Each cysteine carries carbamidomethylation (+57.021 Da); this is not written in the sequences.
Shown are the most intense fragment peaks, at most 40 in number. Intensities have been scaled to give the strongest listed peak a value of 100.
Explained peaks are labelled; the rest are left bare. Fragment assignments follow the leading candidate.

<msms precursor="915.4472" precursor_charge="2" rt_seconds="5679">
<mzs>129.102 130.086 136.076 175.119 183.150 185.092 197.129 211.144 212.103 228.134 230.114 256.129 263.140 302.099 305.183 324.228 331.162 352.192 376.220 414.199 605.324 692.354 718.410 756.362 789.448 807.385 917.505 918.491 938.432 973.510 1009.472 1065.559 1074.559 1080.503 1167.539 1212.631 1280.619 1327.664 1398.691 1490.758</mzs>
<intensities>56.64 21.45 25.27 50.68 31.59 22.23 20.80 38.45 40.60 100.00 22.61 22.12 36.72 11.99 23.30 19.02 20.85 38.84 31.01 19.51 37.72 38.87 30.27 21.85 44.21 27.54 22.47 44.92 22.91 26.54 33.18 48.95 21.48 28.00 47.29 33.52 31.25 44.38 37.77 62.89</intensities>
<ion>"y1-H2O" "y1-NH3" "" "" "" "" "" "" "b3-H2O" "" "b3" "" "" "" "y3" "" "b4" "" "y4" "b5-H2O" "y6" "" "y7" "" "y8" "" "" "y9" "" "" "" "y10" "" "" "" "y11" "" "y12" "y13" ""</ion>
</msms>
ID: GTATTADFFEALTQATGK (prob. 0.99)
Modified residues: none
Mass error: -2.4 ppm
Bonds covered: 12 of 17
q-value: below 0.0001
From protein: Aminopeptidase (MXAN_5982, Q1CZQ6)
Position in protein: 496-513
Protein's organism: Myxococcus xanthus
Precursor neutral mass: 1828.880 Da
Residues the ladder does not order: G1-A3, T13-Q14, T16-K18

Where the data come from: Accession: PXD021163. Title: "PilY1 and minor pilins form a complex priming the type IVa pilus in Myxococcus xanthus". Sample from Myxococcus xanthus DK 1622. The sample: strain: DK1622 derivative. The protease used was trypsin. Measurements were performed with Q Exactive as the instrument.